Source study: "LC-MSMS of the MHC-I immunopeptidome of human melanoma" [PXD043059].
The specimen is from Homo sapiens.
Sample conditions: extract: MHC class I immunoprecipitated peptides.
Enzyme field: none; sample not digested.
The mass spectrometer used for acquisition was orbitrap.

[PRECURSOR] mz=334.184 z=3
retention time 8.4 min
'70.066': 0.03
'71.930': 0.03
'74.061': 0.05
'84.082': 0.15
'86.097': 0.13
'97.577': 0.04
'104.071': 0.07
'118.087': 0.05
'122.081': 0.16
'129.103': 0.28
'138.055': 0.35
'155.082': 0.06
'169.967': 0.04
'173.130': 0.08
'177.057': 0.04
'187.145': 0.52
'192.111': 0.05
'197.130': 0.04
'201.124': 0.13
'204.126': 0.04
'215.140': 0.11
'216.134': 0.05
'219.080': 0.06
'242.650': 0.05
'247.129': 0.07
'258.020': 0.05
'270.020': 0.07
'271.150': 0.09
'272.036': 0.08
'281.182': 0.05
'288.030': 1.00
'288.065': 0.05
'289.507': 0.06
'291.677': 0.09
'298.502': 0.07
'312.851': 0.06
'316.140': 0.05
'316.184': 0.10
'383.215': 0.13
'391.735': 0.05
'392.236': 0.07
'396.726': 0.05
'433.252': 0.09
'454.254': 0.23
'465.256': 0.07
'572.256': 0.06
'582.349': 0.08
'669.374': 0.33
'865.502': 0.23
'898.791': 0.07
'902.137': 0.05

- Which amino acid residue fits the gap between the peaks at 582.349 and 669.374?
  Gap: 87.025 | Match: serine (S) | Residue mass: 87.032

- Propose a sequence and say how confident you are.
  #1 AM(ox)LSKAHRA, confident, 99%

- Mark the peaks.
  669.374 y6, 865.502 y8-CH4SO, 454.254 y4, 84.082 immonium K-NH3, 86.097 immonium L/I, 383.215 y3, 291.677 y5²⁺, 433.252 y8-CH4SO²⁺, 582.349 y5, 465.256 y8²⁺, 155.082 b2-CH4SO, 312.851 p-CH4SO³⁺, 219.080 b2, 192.111 y3²⁺, 391.735 y7²⁺